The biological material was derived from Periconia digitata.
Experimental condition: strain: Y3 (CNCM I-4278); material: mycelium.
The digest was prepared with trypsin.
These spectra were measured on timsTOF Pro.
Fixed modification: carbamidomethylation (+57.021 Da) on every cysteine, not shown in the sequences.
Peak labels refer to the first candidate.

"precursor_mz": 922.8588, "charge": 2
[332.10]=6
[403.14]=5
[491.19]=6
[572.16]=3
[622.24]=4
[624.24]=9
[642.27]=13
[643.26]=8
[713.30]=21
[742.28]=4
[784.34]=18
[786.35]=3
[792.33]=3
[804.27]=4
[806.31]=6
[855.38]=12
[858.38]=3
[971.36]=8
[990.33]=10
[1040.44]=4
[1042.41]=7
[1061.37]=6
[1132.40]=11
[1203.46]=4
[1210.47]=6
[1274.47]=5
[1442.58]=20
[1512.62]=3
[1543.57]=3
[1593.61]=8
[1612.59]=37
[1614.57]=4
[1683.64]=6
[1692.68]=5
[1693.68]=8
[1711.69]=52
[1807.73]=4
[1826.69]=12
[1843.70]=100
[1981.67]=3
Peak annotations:
491.19,y4
622.24,y5
990.33,y9
1061.37,y10
1132.40,y11
1203.46,y12
1274.47,y13
1442.58,y15
332.10,b3
403.14,b4
642.27,b7
713.30,b8
784.34,b9
855.38,b10
1612.59,b17
1711.69,b18
1693.68,b18-H2O
Leading candidate: SDEAPAAAAAGESAMEEVD, carrying an aluminium ion in place of three protons (+23.958 Da) at an undetermined site
Match confidence: probable, 90%
Species: Periconia digitata
Precursor neutral mass: 1843.703 Da